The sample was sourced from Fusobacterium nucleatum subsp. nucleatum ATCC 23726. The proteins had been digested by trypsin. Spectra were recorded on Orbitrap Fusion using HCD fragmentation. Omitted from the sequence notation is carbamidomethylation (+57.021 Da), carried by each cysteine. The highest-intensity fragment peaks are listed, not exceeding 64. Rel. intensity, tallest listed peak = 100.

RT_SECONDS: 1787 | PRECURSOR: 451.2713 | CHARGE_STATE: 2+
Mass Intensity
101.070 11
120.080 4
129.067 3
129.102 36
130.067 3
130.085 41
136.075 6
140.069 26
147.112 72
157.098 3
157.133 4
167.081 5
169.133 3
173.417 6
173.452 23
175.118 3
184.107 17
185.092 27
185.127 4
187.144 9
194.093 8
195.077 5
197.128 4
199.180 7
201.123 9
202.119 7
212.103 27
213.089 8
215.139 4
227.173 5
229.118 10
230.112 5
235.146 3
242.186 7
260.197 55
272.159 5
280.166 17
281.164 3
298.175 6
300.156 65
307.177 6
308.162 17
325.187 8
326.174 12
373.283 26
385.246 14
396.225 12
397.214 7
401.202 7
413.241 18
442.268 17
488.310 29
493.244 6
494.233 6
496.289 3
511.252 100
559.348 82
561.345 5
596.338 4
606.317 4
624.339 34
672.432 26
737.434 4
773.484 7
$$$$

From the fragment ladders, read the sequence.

For precursor m/z 451.2713 and charge 2+: neutral mass 900.528 Da.

From the C-terminus, the y series, with water plus one proton (19.018) as its origin:
y1 147.112: +128.094 = K
y2 260.197: +113.085 = L/I
y3 373.283: +113.086 = L/I
y4 488.310: +115.027 = D
y5 559.348: +71.038 = A
y6 672.432: +113.084 = L/I
y7 773.484: +101.052 = T
Step from the last y ion to MH+: 128.05 = Q

This spectrum was matched to QTIADILK, which has a computed mass of 900.528 Da. The mass differences alone cannot distinguish L from I.

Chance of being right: 0.99
Fragment assignments: y1 147.112, y2 260.197, y3 373.283, y4 488.310, y5 559.348, y6 672.432, y7 773.484, b2 230.112, y1-H2O 129.102, y1-NH3 130.085, y2-H2O 242.186, b2-H2O 212.103, b2-NH3 213.089, b3-H2O 325.187, b3-NH3 326.174, b4-H2O 396.225, b4-NH3 397.214, b5-H2O 511.252, b6-H2O 624.339, b7-H2O 737.434, a1 101.070, a2 202.119, precursor-H2O^2 442.268, int(TI-CO) 187.144, int(TI-H2O) 197.128, int(DI-CO) 201.123, int(TI) 215.139, int(DI) 229.118, int(IAD) 300.156, int(TIAD) 401.202, int(IADI) 413.241